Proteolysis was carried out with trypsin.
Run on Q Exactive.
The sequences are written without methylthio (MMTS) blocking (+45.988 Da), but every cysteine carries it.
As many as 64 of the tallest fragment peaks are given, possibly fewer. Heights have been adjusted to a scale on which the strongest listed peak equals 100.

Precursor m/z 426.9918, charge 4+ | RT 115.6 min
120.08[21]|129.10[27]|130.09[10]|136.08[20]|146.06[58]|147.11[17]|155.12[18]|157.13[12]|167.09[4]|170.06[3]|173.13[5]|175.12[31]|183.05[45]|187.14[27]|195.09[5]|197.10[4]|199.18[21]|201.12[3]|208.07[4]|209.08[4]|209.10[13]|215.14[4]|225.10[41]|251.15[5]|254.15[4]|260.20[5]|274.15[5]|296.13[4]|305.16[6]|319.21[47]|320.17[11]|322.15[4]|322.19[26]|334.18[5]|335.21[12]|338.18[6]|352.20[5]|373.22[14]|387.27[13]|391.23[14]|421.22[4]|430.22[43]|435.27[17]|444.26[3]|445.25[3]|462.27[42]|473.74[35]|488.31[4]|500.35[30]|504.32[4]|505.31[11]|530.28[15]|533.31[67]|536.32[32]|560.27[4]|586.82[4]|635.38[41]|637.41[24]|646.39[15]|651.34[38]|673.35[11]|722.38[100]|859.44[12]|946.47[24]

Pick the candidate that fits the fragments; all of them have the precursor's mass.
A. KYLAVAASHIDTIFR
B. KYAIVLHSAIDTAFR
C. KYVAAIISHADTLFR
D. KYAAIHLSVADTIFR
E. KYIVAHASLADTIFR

KYVAAIISHADTLFR, choice C. How many b and y ions match? 7 for A, 3 for B, 16 for C, 6 for D and 7 for E.

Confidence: 99%
Annotated peaks:
120.08: immonium F
136.08: immonium Y
173.13: internal IS-CO
175.12: y1
187.14: internal TL-CO
197.10: internal SH-CO
201.12: internal IS
209.10: internal HA
215.14: internal TL
225.10: internal SH
274.15: b2-H2O
296.13: internal SHA
305.16: y2-NH3
320.17: internal ISH-H2O
322.19: y2
338.18: internal ISH
373.22: b3-H2O
391.23: b3
421.22: y7-H2O^2+
430.22: y7^2+
435.27: y3
444.26: b4-H2O
445.25: b4-NH3
462.27: b4
473.74: y8^2+
505.31: a5
530.28: y9^2+
533.31: b5
536.32: y4
586.82: y10^2+
646.39: b6
651.34: y5
722.38: y6
859.44: y7
946.47: y8